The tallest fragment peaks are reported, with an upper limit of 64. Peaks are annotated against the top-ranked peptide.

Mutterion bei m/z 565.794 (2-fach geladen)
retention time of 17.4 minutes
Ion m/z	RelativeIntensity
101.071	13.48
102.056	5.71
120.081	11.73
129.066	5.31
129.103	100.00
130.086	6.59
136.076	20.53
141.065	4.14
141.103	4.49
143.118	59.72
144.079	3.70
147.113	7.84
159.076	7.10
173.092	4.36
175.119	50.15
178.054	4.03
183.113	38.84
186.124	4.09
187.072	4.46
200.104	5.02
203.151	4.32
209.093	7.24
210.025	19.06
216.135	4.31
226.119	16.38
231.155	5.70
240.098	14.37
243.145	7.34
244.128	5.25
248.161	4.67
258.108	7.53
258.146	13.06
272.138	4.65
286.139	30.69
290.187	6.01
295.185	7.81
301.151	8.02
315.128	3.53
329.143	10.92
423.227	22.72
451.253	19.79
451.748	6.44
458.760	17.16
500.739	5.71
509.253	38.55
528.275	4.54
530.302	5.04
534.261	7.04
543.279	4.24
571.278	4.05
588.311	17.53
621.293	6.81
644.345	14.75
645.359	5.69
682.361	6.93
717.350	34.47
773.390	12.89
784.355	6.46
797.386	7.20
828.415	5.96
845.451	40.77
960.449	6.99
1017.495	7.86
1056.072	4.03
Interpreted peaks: 102.056 immonium E; 175.119 y1; 258.146 a2; 272.138 b4++; 286.139 b2; 315.128 int. ENA; 423.227 y7++; 500.739 y8-NH3++; 509.253 y8++; 543.279 b4; 571.278 y5-NH3; 588.311 y5; 717.350 y6; 828.415 y7-NH3; 845.451 y7; 1017.495 y8
Possible sequences: {"LD[+57.0215]KENALDR": "75%", "LD[+57.0215]KENAIDR": "15%"}
I/L variants: identical fragment masses.

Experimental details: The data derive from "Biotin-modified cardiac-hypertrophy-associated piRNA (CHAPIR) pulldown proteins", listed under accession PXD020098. The sample is from Mus musculus. Sample details: material: cardiomyocytes; treatment: biotinylated CHAPIR piRNA pull-down; time: 48 h after transfection; extract: streptavidin bead pull-down, whole gel lane. Protein digestion was performed with trypsin. Instrument = Q Exactive.